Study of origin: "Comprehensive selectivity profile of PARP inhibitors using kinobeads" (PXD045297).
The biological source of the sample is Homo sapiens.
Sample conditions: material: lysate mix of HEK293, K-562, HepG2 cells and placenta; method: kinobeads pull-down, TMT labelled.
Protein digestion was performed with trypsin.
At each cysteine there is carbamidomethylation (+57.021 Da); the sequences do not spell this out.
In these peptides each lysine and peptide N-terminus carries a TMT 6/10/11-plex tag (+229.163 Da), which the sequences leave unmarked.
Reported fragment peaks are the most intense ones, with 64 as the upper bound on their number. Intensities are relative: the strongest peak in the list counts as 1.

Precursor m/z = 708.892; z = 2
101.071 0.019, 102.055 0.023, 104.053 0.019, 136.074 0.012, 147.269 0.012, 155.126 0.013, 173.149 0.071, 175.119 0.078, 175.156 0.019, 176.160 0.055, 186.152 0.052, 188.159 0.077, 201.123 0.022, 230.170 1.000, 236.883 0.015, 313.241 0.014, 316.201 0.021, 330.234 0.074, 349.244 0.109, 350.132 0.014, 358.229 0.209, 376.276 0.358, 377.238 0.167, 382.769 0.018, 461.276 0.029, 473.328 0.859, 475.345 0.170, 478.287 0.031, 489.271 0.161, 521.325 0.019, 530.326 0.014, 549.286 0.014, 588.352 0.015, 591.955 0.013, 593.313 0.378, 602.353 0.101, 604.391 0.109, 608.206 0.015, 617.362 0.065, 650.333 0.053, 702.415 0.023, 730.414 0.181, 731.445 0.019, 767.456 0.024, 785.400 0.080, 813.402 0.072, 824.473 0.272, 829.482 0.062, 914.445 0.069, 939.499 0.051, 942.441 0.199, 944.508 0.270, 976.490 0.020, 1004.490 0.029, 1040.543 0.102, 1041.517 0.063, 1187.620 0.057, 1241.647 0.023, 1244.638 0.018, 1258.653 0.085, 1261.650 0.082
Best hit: FTDGYEVK - 0.99
PTMs: only the fixed ones
Intensity explained: 53%
Bond coverage: 7 of 7
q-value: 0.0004
Protein match: Ribosomal protein S6 kinase alpha-3 (RPS6KA3, P51812)
Location: 418-425
Taxon: Homo sapiens
Neutral mass: 1415.769 Da
Specificity: one end was not made by the enzyme
Order taken from the database: none
Fragment ions: y1 at 376.276 | y2 at 475.345 | y3 at 604.391 | y4 at 767.456 | y5 at 824.473 | y6 at 939.499 | y7 at 1040.543 | b1 at 377.238 | b2 at 478.287 | b3 at 593.313 | b4 at 650.333 | b5 at 813.402 | b6 at 942.441 | b7 at 1041.517 | a1 at 349.244 | a5 at 785.400 | a6 at 914.445 | GYE internal at 350.132 | E immonium at 102.055 | Y immonium at 136.074 | whole tag at 230.170